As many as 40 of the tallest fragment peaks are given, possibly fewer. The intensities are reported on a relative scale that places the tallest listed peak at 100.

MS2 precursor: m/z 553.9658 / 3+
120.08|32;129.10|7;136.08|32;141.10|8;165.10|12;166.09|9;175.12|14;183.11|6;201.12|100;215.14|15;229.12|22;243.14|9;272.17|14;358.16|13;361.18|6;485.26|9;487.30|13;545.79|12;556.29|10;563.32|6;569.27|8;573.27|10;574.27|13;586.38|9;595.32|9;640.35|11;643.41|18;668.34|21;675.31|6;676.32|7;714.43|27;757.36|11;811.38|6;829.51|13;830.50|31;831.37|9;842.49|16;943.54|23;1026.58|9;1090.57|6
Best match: DIELVM[Oxidation]TQAGVSKPR
How sure: near certain
Modified residues: oxidation on M6 | Monoisotopic mass: 1658.8662 Da | Measured neutral mass: 1658.876 Da | Order not shown by the fragments: D1-I2, A9-V11, S12-K13
Fragment matches:
  175.12 y1
  201.12 a2
  215.14 int. IE-CO
  229.12 b2
  243.14 int. IE
  272.17 y2
  358.16 b3
  487.30 y4
  545.79 y10++
  563.32 y11-CH4SO++
  595.32 y11++
  714.43 y7
  842.49 y8
  943.54 y9
  1026.58 y10-CH4SO
  1090.57 y10

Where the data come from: Sampled organism(s): Arabidopsis thaliana. Recorded for this sample: strain: Col-0; genotype: wild type; material: seedlings (cotyledons); treatment: lincomycin; time: 6 days after sowing; extract: soluble protein fraction. The protease here was trypsin. Run on Q Exactive.